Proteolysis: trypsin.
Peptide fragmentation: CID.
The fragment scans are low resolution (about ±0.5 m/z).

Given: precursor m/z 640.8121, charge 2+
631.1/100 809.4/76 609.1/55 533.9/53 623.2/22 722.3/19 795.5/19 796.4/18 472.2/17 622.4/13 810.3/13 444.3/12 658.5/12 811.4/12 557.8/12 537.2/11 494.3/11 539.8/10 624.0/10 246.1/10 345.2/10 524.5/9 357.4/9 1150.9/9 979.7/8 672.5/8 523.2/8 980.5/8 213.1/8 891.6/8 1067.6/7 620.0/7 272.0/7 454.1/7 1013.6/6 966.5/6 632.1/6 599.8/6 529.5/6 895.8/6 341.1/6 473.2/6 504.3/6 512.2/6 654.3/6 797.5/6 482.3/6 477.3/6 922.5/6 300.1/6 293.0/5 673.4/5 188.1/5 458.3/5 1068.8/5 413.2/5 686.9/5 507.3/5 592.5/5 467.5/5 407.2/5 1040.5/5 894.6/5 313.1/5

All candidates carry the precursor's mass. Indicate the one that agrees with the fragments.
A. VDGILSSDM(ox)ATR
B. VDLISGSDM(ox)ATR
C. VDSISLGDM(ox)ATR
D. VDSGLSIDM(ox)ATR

D fits best. Tally of matched b and y ions: 5 for A, 5 for B, 5 for C and 9 for D.

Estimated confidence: almost certain
Interpreted peaks:
341.1 b4-H2O
444.3 a5
454.1 b5-H2O
472.2 b5
473.2 b5 isotope
477.3 y4-NH3
494.3 y4
533.9 y10(2+)
609.1 y5
654.3 b7-H2O
672.5 b7
722.3 y6
809.4 y7
810.3 y7 isotope
922.5 y8
979.7 y9